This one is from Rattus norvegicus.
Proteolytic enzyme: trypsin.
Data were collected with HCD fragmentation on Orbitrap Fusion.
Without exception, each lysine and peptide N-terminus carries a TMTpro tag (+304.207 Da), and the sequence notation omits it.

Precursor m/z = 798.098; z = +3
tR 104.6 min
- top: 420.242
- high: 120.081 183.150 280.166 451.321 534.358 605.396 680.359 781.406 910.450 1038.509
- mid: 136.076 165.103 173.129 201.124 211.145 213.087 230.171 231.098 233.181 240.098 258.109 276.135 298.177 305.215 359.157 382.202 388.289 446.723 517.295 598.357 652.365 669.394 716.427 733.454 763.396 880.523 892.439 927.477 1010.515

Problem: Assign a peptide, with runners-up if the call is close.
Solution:
1. DPYTEQPISLFQAM[+15.9949]K - confident, 99%

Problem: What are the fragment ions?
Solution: 451.32 is y1, 598.36 is y2, 669.39 is y3, 420.24 is b1, 517.30 is b2, 680.36 is b3, 781.41 is b4, 910.45 is b5, 1038.51 is b6, 534.36 is y2-CH4SO, 605.40 is y3-CH4SO, 733.45 is y4-CH4SO, 880.52 is y5-CH4SO, 763.40 is b4-H2O, 892.44 is b5-H2O, 652.37 is a3, 1010.52 is a6, 173.13 is int(IS-CO), 183.15 is int(PI-CO), 201.12 is int(IS), 211.15 is int(PI), 213.09 is int(TE-H2O), 231.10 is int(TE), 240.10 is int(EQ-H2O), 258.11 is int(EQ), 276.14 is int(FQ), 280.17 is int(PIS-H2O), 298.18 is int(PIS), 359.16 is int(TEQ), 120.08 is immonium F, 136.08 is immonium Y, 305.22 is tag ion

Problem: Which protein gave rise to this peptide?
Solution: Plectin (Plec, P30427), residues 3913 to 3927.